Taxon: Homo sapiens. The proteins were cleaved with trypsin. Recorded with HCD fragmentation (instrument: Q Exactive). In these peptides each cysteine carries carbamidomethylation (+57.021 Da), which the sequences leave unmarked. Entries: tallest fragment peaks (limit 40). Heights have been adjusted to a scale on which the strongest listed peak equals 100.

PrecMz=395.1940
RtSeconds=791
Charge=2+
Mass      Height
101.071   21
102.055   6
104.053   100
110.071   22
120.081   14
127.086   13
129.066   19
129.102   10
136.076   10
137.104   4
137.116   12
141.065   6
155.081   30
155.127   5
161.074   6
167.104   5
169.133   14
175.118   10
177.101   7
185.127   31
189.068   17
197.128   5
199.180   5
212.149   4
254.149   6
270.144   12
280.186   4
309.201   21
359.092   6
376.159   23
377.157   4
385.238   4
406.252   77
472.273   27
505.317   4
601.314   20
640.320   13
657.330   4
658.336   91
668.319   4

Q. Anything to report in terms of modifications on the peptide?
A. Yes, it carries a heavy SILAC label on R7.

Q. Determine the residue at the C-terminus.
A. Arginine (R).

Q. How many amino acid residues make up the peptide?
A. 7 residues in total.

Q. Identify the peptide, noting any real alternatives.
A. MGESSLR[Label:13C(6)15N(4)] (99%)

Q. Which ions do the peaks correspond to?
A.
102.055  imm. E
104.053  imm. M
161.074  a2
185.127  y1
189.068  b2
385.238  y3
472.273  y4
601.314  y5
640.320  y6-H2O
658.336  y6